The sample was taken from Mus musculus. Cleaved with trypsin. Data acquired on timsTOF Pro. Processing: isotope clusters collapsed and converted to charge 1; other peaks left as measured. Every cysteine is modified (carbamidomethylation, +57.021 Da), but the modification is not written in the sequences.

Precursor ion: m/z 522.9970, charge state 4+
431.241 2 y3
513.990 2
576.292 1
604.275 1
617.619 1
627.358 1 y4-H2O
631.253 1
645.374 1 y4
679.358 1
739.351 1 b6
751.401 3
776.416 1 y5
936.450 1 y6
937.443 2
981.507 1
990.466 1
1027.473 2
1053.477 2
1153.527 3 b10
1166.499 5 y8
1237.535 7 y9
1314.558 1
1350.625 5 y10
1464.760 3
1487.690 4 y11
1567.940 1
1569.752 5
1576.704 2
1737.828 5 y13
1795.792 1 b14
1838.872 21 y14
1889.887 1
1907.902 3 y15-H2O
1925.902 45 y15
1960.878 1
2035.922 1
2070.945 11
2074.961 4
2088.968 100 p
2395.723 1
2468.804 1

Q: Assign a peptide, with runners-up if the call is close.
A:
- YSTHLHLADDCMK[+86.0368]HFK, probable

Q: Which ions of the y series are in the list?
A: y3, y4, y5, y6, y8, y9, y10, y11, y13, y14 and y15.